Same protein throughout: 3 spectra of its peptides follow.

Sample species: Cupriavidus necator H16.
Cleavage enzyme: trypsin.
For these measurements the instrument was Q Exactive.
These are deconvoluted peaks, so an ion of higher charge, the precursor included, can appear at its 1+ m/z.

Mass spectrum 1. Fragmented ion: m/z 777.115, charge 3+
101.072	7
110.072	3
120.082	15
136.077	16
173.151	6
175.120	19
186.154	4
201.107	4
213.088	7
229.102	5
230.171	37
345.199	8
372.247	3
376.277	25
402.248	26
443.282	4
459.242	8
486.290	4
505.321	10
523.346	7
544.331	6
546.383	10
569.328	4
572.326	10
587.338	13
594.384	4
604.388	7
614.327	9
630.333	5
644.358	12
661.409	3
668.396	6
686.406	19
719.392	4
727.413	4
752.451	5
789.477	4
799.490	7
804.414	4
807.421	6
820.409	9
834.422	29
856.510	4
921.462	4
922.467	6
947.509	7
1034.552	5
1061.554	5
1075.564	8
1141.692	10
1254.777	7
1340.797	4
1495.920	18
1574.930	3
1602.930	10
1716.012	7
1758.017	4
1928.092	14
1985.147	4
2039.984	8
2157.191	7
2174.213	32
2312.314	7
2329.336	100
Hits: {"(+229.16)-DNIFDLQIGK(+229.16)LPDVQR": "firm, 99%"}
Peak labels: prec 2329.336, whole tag 230.171, b5 834.422, y3 402.248, y1 175.120, y11 1495.920, imm(F) 120.082, b13 1928.092, b3 572.326, y8 1141.692, b10 1602.930, y5 614.327, b2 459.242, b1 345.199, b7 1075.564, b6 947.509, y9 1254.777, b11 1716.012, imm(Q) 101.072, a3 544.331, b4 719.392, y13 1758.017, y6 727.413, y15 1985.147, a10 1574.930

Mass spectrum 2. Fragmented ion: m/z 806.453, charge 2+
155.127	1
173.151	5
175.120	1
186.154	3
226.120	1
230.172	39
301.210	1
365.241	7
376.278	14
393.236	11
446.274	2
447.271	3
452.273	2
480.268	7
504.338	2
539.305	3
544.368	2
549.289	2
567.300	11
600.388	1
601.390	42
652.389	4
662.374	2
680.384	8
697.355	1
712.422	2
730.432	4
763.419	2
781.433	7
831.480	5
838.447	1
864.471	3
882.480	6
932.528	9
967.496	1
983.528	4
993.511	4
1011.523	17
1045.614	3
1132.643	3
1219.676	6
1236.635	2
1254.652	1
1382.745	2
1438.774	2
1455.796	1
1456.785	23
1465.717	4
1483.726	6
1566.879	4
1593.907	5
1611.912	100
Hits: {"(+229.16)-YSSITTEPQK(+229.16)": "firm, 99%"}
Peak labels: prec 1611.912, y3 601.390, whole tag 230.172, b7 1011.523, y1 376.278, b3 567.300, b1 393.236, y6 932.528, b4 680.384, b5 781.433, b2 480.268, a1 365.241, b6 882.480, y9 1219.676, y5 831.480, a4 652.389, b7-H2O 993.511, a7 983.528, y4 730.432, a3 539.305, b6-H2O 864.471, y8 1132.643, y7 1045.614, y2 504.338, b3-H2O 549.289, y4-H2O 712.422, b4-H2O 662.374, a2 452.273, b9 1236.635, b5-H2O 763.419, int. PQ 226.120

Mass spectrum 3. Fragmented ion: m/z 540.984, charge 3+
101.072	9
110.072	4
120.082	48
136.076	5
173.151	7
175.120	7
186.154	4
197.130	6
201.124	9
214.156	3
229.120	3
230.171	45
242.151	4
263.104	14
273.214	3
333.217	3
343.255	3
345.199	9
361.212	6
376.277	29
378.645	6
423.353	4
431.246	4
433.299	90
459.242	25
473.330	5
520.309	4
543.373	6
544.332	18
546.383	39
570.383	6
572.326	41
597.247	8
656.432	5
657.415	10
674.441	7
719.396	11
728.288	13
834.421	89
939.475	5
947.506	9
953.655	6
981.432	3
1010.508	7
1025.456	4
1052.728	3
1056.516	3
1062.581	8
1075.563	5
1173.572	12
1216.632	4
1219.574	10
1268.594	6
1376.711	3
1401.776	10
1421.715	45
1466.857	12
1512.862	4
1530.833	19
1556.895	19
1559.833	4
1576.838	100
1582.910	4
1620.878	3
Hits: {"(+229.16)-DNIFDLQIGK(+229.16)": "firm, 99%"}
Peak labels: y2 433.299, b5 834.421, imm(F) 120.082, whole tag 230.171, b3 572.326, y3 546.383, y1 376.277, b2 459.242, a3 544.332, int. FD 263.104, b4 719.396, y4-NH3 657.415, b6 947.506, imm(Q) 101.072, b1 345.199, int. DL-CO 201.124, y4 674.441, b7 1075.563, y4-H2O 656.432, int. LQ 242.151, a2 431.246, int. DL 229.120, int. LQ-CO 214.156

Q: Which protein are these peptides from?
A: Aminotransferase (asdA, Q0K7D7).

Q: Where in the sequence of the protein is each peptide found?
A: DNIFDLQIGK (331-340), DNIFDLQIGKLPDVQR (331-346), YSSITTEPQK (353-362).

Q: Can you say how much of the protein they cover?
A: 26/541 residues (5%).